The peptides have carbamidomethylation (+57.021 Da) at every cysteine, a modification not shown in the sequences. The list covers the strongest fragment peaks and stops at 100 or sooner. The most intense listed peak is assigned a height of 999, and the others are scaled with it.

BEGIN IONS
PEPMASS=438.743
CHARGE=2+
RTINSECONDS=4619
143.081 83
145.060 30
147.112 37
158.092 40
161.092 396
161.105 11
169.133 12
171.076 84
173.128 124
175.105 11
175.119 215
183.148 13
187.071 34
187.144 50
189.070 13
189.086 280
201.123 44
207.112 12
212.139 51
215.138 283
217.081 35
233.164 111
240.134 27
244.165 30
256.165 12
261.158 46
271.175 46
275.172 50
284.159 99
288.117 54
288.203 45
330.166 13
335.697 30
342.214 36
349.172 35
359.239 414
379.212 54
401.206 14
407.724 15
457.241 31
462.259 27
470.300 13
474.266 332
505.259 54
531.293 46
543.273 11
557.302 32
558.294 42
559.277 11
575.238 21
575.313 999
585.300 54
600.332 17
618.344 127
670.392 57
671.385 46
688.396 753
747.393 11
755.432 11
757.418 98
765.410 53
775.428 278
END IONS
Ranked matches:
1. TSLTDALR (confidence 0.99)
Share of listed intensity explained: 81%
Bonds covered: 7 of 7
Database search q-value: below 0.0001
Precursor neutral mass: 875.471 Da
Order not fixed by the main ion series: none
Peaks accounted for: 158.09 [y1-NH3+] | 161.09 [a2+] | 171.08 [b2-H2O+] | 173.13 [int(SL-CO)] | 175.12 [y1+] | 187.07 [int(DA)] | 187.14 [int(LT-CO)] | 189.09 [b2+] | 201.12 [int(SL)] | 215.14 [int(LT)] | 217.08 [int(TD)] | 271.18 [y2-NH3+] | 284.16 [b3-H2O+] | 288.12 [int(TDA)] | 288.20 [y2+] | 330.17 [int(LTD)] | 335.70 [y6-H2O++] | 342.21 [y3-NH3+] | 359.24 [y3+] | 379.21 [y7-H2O++] | 457.24 [y4-NH3+] | 474.27 [y4+] | 557.30 [y5-H2O+] | 575.31 [y5+] | 670.39 [y6-H2O+] | 688.40 [y6+] | 757.42 [y7-H2O+] | 775.43 [y7+]

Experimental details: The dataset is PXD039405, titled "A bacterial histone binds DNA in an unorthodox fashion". Recorded for this sample: organism: Bdellovibrio bacteriovorus; material: cells; extract: whole cell extract; method: Q Exactive, HCD, 120 min gradient. Digestion protease: trypsin. Fragmentation method: HCD.